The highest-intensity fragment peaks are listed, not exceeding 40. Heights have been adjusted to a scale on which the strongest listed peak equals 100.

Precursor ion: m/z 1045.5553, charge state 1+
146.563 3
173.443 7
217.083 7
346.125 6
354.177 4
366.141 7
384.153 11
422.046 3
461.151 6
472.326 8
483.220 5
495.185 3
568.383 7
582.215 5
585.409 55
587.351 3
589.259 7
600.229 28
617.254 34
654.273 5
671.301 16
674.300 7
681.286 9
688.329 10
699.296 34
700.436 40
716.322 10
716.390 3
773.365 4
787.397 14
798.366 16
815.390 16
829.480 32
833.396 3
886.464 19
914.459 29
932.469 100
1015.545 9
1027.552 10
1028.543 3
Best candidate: SEEDRVVVI, secure
Modifications: none; Formula: C44H76N12O17; Calculated monoisotopic mass: 1044.5451 Da; Matched intensity: 63%; Backbone bonds with an ion: 7 of 8; From protein: Thioredoxin-like protein 4A (TXNL4A, P83876); Observed mass: 1044.548 Da; Order not fixed by the main ion series: S1-E2
Annotation: 217.083 b2, 346.125 b3, 461.151 b4, 568.383 y5-NH3, 585.409 y5, 589.259 a5, 600.229 b5-NH3, 617.254 b5, 688.329 a6, 699.296 b6-NH3, 700.436 y6, 716.322 b6, 787.397 a7, 798.366 b7-NH3, 815.390 b7, 829.480 y7, 886.464 a8, 914.459 b8, 1027.552 precursor-H2O

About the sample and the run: Source species: Homo sapiens. Which protease was used? None; the peptides were measured undigested. The mass spectrometer used for acquisition was Orbitrap Fusion.